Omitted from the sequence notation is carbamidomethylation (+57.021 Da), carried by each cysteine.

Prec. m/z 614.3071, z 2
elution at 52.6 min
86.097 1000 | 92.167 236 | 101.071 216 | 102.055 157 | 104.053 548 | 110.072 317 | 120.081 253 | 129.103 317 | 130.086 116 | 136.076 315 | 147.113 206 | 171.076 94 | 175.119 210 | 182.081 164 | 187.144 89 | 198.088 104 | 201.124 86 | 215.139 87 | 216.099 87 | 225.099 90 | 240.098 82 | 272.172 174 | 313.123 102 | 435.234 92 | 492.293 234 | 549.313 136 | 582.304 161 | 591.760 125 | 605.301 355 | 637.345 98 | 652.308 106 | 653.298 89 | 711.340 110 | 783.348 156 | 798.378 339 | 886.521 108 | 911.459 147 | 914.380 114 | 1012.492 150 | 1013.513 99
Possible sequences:
1. QSTLSEFYPR | 0.99
Chemical formula: C55H82N14O18
Calculated mass: 1226.5932 Da
Mass error: +5.3 ppm
Explained intensity: 52%
Protein: V-type proton ATPase subunit B, brain isoform (Atp6v1b2, P62814)
Taxon: Mus musculus
Measured neutral mass: 1226.600 Da
Peptide ends: one end was not made by the enzyme
Fragment assignments:
86.097 1000 <immonium L/I> | 92.167 236 <none> | 101.071 216 <a1> | 102.055 157 <immonium E> | 104.053 548 <none> | 110.072 317 <none> | 120.081 253 <immonium F> | 129.103 317 <none> | 130.086 116 <none> | 136.076 315 <immonium Y> | 147.113 206 <none> | 171.076 94 <none> | 175.119 210 <y1> | 182.081 164 <none> | 187.144 89 <int(TL-28)> | 198.088 104 <b2-18> | 201.124 86 <int(LS)> | 215.139 87 <int(TL)> | 216.099 87 <b2> | 225.099 90 <none> | 240.098 82 <none> | 272.172 174 <y2> | 313.123 102 <none> | 435.234 92 <y3> | 492.293 234 <none> | 549.313 136 <none> | 582.304 161 <y4> | 591.760 125 <none> | 605.301 355 <p-18^2> | 637.345 98 <none> | 652.308 106 <none> | 653.298 89 <none> | 711.340 110 <y5> | 783.348 156 <none> | 798.378 339 <y6> | 886.521 108 <none> | 911.459 147 <y7> | 914.380 114 <none> | 1012.492 150 <none> | 1013.513 99 <none>

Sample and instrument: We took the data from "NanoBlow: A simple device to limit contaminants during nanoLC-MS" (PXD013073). Sample from Mus musculus. The sample: material: brain tryptic digest; dose: 100 ng peptide injected. The enzyme used for digestion was trypsin. Which instrument and fragmentation? Q Exactive and HCD.